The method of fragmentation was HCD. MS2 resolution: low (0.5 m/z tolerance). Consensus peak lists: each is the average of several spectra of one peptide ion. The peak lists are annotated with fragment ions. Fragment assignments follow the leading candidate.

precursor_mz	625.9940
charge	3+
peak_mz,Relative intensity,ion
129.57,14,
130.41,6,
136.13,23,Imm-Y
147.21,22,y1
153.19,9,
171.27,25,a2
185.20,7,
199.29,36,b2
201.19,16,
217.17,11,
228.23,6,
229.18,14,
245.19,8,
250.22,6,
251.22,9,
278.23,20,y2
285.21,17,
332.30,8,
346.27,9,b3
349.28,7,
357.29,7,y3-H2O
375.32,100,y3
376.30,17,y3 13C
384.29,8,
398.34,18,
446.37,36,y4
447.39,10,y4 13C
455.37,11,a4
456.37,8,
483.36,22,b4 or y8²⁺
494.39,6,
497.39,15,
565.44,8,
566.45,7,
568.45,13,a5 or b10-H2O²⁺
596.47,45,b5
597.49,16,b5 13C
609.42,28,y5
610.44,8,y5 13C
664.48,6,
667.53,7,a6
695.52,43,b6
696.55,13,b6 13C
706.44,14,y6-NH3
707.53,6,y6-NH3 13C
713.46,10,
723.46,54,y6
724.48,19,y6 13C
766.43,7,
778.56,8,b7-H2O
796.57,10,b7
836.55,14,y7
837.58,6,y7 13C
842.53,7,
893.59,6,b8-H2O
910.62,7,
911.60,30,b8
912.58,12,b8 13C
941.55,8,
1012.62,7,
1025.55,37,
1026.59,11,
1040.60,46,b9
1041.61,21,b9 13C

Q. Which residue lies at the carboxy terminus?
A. Lysine, i.e. K.

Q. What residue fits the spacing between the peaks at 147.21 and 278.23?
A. It works out to 131.02, which fits methionine (M) (residue mass 131.04).

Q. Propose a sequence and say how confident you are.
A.
  VVFHLVTDELNYAPMK: 0.99

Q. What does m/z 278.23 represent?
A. You are looking at y2 at m/z 278.23, which corresponds to the last 2 residues (MK), charge 1+.

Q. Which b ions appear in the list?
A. b2, b3, b5, b6, b7, b8 and b9.

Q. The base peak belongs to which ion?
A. m/z: 375.32 | Ion: y3 | Description: the last 3 residues (PMK), charge 1+

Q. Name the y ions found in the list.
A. y1, y2, y3, y4, y5, y6 and y7.